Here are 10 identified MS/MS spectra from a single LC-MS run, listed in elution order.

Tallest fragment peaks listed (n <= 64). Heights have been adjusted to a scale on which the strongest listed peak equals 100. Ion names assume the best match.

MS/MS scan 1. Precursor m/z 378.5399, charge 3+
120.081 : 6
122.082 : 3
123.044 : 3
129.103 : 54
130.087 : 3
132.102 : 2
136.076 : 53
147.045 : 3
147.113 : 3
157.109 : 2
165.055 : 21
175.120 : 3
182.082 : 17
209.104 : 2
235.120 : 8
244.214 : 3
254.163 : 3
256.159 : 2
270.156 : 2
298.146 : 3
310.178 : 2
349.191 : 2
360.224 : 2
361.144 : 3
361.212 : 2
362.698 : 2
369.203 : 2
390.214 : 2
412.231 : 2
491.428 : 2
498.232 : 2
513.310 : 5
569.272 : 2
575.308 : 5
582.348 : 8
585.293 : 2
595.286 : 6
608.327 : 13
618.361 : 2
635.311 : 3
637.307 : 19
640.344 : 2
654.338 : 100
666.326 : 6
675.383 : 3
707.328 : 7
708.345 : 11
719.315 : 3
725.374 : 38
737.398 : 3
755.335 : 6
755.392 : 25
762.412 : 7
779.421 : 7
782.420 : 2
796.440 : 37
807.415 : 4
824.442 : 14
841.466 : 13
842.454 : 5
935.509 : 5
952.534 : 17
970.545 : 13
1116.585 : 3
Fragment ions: [(182.082, "y1"), (310.178, "y2"), (254.163, "b2"), (270.156, "b4^2"), (654.338, "b5"), (725.374, "b6"), (824.442, "b7"), (952.534, "b8"), (707.328, "y6-17"), (637.307, "b5-17"), (708.345, "b6-17"), (807.415, "b7-17"), (935.509, "b8-17"), (498.232, "PRED internal"), (569.272, "PREDA internal"), (136.076, "imm. Y")]
Best candidate: RPREDAVKY
Confidence: high

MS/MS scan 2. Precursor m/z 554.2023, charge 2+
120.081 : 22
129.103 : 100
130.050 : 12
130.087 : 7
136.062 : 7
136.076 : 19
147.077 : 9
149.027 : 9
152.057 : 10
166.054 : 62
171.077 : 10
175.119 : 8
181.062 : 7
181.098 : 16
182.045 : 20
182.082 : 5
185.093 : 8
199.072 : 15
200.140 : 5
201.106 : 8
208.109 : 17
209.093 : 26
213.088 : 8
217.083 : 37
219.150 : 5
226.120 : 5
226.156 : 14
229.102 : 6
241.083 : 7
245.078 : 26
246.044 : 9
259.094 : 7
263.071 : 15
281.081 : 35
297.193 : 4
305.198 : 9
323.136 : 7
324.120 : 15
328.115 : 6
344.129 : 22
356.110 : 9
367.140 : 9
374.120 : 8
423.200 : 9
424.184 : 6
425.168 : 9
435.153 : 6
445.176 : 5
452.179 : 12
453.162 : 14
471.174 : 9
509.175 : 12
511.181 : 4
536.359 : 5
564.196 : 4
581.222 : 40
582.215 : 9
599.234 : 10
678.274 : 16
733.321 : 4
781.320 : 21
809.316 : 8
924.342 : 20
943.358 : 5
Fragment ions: [(166.054, "y1"), (281.081, "y2"), (509.175, "y4"), (226.120, "b2"), (599.234, "b5"), (217.083, "y2-64"), (263.071, "y2-18"), (445.176, "y4-64"), (208.109, "b2-18"), (209.093, "b2-17"), (323.136, "b3-18"), (324.120, "b3-17"), (452.179, "b4-18"), (453.162, "b4-17"), (581.222, "b5-18"), (678.274, "b6-18"), (809.316, "b7-18"), (924.342, "b8-18"), (344.129, "PMD internal"), (356.110, "DEE-18 internal"), (374.120, "DEE internal"), (471.174, "PDEE internal")]
Best candidate: QPDEEPMDM[Oxidation]
Confidence: high

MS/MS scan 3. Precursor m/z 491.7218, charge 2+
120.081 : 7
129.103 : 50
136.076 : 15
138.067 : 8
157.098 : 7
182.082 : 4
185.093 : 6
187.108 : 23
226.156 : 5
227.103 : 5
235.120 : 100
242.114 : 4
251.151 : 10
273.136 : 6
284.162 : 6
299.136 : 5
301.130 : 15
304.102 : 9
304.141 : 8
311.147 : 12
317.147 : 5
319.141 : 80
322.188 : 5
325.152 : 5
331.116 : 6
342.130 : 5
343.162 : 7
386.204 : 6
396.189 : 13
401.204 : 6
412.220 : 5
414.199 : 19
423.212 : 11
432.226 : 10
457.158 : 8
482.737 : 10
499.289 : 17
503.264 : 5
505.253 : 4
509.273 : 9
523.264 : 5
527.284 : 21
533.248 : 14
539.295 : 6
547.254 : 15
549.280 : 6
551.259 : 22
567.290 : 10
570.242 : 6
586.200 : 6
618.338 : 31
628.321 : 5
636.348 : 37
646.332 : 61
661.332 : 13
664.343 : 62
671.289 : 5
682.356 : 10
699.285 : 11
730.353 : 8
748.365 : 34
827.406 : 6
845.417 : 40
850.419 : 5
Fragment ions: [(187.108, "y2"), (284.162, "y3"), (570.242, "b5"), (699.285, "b6"), (671.289, "a6")]
Best candidate: LPEDDEPPA
Confidence: fairly high
Likely co-fragmented peptide: HPSGTALHY (2+), giving y1 182.082, b2 235.120, y2 319.141, y3 432.226, y4 503.264, b6 551.259, y6 661.332, b7 664.343, y7 748.365, y8 845.417

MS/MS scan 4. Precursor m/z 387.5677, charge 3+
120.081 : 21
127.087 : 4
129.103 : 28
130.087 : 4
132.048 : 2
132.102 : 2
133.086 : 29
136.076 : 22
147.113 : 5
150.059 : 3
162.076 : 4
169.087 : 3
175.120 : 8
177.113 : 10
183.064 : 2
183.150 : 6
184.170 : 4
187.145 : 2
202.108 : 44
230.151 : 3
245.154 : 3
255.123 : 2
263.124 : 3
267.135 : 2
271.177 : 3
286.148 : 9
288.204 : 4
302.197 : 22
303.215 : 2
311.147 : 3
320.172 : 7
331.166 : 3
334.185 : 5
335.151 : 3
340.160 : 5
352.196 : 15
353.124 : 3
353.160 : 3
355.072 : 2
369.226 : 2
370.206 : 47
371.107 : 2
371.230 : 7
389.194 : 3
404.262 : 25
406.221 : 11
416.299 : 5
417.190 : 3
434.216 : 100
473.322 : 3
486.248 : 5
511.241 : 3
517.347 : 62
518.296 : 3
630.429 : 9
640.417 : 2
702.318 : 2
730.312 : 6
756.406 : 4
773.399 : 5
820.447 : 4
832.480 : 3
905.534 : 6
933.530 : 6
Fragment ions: [(132.102, "y1"), (288.204, "y2"), (416.299, "y3"), (517.347, "y4"), (630.429, "y5"), (320.172, "b2"), (434.216, "b3"), (271.177, "y2-17"), (417.190, "b3-17"), (406.221, "a3"), (136.076, "imm. Y")]
Best candidate: RYNPITKRI
Confidence: high

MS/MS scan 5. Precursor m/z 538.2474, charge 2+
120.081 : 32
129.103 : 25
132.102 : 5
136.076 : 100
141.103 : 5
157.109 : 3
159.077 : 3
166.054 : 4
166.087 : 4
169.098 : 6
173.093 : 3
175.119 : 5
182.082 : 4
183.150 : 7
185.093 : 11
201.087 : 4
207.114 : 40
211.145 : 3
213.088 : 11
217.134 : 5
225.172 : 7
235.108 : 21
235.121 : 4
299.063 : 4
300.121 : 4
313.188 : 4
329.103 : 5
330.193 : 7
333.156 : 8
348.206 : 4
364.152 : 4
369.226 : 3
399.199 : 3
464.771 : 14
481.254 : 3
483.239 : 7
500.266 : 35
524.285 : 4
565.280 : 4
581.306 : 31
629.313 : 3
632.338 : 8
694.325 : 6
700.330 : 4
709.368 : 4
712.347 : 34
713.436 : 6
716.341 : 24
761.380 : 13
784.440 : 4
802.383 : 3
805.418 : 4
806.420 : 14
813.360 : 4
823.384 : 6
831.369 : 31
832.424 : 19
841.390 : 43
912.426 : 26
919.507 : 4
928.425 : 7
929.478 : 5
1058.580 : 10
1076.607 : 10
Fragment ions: [(166.087, "y1"), (524.285, "y4"), (581.306, "y5"), (712.347, "y6"), (841.390, "y7"), (912.426, "y8"), (235.108, "b2"), (364.152, "b3"), (823.384, "y7-18"), (207.114, "a2"), (159.077, "GT internal"), (173.093, "AE-28 internal"), (201.087, "AE internal"), (120.081, "imm. F"), (136.076, "imm. Y")]
Best candidate: YAEMGTRTF
Confidence: high

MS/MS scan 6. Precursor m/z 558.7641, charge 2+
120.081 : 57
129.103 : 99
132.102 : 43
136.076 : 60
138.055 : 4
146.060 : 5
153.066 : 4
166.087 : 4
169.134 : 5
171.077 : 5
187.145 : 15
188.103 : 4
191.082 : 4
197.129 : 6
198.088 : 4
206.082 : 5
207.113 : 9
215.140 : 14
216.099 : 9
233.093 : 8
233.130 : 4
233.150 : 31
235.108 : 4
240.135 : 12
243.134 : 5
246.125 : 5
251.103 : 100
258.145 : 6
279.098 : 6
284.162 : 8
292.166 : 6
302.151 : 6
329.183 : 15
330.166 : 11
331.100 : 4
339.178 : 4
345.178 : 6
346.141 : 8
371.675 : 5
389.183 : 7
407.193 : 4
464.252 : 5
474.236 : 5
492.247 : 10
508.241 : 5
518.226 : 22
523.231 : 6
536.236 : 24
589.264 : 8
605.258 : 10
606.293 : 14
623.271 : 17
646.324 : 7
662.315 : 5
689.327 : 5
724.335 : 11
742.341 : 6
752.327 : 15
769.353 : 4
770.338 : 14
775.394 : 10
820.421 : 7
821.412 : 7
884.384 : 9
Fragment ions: [(132.102, "y1"), (233.150, "y2"), (279.098, "b2"), (407.193, "b3"), (536.236, "b4"), (623.271, "b5"), (770.338, "b6"), (884.384, "b7"), (215.140, "y2-18"), (329.183, "y3-18"), (330.166, "y3-17"), (820.421, "y7-18"), (821.412, "y7-17"), (492.247, "y8-18^2"), (389.183, "b3-18"), (518.226, "b4-18"), (605.258, "b5-18"), (752.327, "b6-18"), (251.103, "a2"), (508.241, "a4"), (742.341, "a6"), (188.103, "NT-28 internal"), (198.088, "NT-18 internal"), (207.113, "SF-28 internal"), (216.099, "NT internal"), (235.108, "SF internal"), (240.135, "KE-18 internal"), (258.145, "KE internal"), (292.166, "YK internal"), (345.178, "KES internal"), (120.081, "imm. F"), (136.076, "imm. Y")]
Best candidate: DYKESFNTI
Confidence: high

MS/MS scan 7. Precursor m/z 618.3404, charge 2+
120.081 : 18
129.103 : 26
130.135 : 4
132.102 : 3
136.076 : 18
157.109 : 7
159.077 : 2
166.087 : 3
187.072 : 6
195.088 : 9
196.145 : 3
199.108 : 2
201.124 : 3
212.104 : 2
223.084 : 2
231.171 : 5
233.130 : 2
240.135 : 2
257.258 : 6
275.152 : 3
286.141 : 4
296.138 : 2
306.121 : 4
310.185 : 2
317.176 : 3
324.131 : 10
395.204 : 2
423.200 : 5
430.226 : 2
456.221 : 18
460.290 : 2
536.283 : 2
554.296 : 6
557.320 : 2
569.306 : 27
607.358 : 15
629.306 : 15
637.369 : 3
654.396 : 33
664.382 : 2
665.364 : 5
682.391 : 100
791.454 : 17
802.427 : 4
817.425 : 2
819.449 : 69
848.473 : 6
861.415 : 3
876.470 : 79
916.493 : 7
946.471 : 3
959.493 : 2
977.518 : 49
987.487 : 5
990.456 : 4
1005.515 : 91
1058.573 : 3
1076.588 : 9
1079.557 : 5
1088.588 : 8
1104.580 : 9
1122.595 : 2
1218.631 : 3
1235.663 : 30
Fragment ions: [(132.102, "y1"), (231.171, "y2"), (554.296, "y5"), (456.221, "b4"), (569.306, "b5"), (682.391, "b6"), (819.449, "b7"), (876.470, "b8"), (1005.515, "b9"), (1104.580, "b10"), (536.283, "y5-18"), (664.382, "b6-18"), (665.364, "b6-17"), (802.427, "b7-17"), (430.226, "b8-17^2"), (654.396, "a6"), (791.454, "a7"), (848.473, "a8"), (977.518, "a9"), (1076.588, "a10"), (159.077, "GE-28 internal"), (187.072, "GE internal"), (195.088, "HG internal"), (286.141, "GEV internal"), (306.121, "HGE-18 internal"), (324.131, "HGE internal"), (423.200, "HGEV internal")]
Best candidate: RPSDLIHGEVL
Confidence: high

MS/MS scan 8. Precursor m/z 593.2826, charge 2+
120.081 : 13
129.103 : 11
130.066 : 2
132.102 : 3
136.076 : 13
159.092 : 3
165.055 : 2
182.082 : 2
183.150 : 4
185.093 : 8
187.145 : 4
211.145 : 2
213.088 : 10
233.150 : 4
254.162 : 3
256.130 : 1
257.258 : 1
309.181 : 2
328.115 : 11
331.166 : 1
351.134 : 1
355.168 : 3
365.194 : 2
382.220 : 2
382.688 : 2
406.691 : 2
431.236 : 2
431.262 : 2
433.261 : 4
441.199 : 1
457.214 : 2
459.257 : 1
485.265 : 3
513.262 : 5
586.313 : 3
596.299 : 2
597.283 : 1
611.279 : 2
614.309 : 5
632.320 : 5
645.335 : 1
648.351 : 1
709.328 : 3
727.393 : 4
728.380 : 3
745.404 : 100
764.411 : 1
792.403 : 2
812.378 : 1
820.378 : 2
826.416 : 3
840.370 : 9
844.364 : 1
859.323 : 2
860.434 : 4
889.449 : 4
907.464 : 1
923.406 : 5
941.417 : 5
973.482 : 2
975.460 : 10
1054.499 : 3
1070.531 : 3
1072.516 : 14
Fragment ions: [(182.082, "y1"), (611.279, "y4"), (826.416, "y6"), (973.482, "y7"), (1070.531, "y8"), (213.088, "b2"), (185.093, "a2"), (120.081, "imm. F"), (136.076, "imm. Y"), (159.092, "imm. W")]
Best candidate: DPFSKKDWY
Confidence: high

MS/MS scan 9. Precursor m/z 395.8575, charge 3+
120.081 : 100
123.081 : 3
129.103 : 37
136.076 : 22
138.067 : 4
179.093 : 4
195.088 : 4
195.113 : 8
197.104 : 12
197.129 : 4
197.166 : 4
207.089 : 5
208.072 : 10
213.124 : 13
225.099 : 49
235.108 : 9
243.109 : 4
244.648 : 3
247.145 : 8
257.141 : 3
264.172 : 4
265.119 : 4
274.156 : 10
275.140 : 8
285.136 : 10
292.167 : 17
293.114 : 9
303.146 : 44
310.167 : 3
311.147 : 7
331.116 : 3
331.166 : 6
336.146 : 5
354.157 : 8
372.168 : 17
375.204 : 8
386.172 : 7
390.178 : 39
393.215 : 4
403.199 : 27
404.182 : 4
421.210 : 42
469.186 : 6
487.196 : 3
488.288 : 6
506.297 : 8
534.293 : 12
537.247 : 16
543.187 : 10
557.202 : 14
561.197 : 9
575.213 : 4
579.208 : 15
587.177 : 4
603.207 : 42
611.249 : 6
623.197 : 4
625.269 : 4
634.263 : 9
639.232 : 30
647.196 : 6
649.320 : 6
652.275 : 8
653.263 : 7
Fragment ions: [(303.146, "y2"), (390.178, "y3"), (537.247, "y4"), (652.275, "y5"), (292.167, "b2"), (421.210, "b3"), (534.293, "b4"), (649.320, "b5"), (285.136, "y2-18"), (372.168, "y3-18"), (634.263, "y5-18"), (274.156, "b2-18"), (275.140, "b2-17"), (403.199, "b3-18"), (404.182, "b3-17"), (264.172, "a2"), (393.215, "a3"), (506.297, "a4"), (197.104, "SH-28 internal"), (207.089, "SH-18 internal"), (225.099, "SH internal"), (235.108, "FS internal"), (265.119, "YE-28 internal"), (293.114, "YE internal"), (487.196, "DFSH internal"), (120.081, "imm. F"), (136.076, "imm. Y")]
Best candidate: KYELDFSHF
Confidence: high

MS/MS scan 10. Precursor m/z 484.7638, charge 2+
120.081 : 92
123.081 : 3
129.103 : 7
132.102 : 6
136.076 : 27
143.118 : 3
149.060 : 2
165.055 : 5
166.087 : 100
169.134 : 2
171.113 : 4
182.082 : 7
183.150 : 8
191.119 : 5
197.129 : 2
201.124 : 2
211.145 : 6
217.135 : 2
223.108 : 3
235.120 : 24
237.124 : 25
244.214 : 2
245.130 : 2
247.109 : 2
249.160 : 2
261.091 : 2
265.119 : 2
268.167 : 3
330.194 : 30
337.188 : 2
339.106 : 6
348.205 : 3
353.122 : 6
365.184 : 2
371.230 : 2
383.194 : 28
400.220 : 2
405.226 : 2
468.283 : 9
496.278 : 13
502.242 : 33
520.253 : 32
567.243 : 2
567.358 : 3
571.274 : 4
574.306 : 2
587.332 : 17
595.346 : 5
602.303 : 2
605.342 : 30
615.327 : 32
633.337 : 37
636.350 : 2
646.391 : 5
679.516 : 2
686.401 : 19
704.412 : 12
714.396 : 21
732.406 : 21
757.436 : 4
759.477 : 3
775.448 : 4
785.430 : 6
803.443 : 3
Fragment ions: [(166.087, "y1"), (237.124, "y2"), (235.120, "b2"), (348.205, "b3"), (405.226, "b4"), (520.253, "b5"), (633.337, "b6"), (732.406, "b7"), (803.443, "b8"), (330.194, "b3-18"), (502.242, "b5-18"), (615.327, "b6-18"), (714.396, "b7-18"), (785.430, "b8-18"), (605.342, "a6"), (704.412, "a7"), (775.448, "a8"), (143.118, "LG-28 internal"), (171.113, "LG internal"), (183.150, "PL-28 internal"), (211.145, "PL internal"), (268.167, "PLG internal"), (383.194, "PLGD internal"), (496.278, "PLGDI internal"), (595.346, "PLGDIV internal"), (120.081, "imm. F")]
Best candidate: HPLGDIVAF
Confidence: high

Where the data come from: In terms of species, the sample is from Homo sapiens. Digestion protocol: none (no protease). Data were collected on orbitrap.